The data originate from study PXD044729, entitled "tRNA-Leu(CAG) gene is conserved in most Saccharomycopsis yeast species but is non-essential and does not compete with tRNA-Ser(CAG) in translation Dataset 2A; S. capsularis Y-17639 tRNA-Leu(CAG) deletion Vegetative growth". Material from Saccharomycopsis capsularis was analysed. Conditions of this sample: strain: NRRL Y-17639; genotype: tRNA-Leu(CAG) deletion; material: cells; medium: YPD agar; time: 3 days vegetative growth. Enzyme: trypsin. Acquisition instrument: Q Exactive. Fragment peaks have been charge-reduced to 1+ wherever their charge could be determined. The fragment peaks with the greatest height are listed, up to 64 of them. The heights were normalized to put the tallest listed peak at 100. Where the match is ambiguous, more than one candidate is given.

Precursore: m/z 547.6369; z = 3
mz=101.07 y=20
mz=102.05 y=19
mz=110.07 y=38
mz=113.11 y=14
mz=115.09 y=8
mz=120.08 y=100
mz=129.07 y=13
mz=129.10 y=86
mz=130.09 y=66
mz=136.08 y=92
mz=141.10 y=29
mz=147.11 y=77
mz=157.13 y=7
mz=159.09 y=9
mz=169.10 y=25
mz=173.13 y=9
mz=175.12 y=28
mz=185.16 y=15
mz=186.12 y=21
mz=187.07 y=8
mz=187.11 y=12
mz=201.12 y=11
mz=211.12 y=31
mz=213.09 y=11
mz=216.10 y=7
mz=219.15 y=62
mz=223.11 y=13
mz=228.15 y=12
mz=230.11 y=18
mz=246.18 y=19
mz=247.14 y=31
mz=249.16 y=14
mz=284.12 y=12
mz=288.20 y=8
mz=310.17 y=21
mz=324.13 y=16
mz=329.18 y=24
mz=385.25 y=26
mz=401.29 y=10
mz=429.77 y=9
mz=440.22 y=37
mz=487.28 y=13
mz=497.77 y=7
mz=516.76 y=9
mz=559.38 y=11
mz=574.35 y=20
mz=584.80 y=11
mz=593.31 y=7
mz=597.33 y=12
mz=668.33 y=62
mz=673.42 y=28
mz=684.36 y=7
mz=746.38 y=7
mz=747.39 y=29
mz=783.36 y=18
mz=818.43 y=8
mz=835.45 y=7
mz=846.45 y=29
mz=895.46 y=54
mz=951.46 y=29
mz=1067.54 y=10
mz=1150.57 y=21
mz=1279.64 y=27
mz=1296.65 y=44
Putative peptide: ARPDIDDK[+57.0215]VTQVVK, 0.90
Mods: carbamidomethylation on K8 | Formula: C70H121N21O24 | Theoretical neutral mass: 1639.8893 Da | Intensity explained: 41% | From protein: ATP synthase subunit d, mitochondrial (DASC09_022570, A0AAV5QJF3)
Annotated peaks: 101.07 immonium Q | 129.10 y(1)-H2O+ | 130.09 y(1)-NH3+ | 147.11 y(1)+ | 173.13 y(3)++ | 211.12 b(2)-NH3+ | 228.15 b(2)+ | 246.18 y(2)+ | 329.18 internal-VTQ | 429.77 y(7)++ | 440.22 b(4)+ | 487.28 y(8)++ | 574.35 y(5)+ | 584.80 b(10)++ | 668.33 b(6)+ | 673.42 y(6)+ | 783.36 b(7)+ | 951.46 b(8)-NH3+ | 1067.54 b(9)+ | 1150.57 b(10)-H2O+ | 1296.65 b(11)+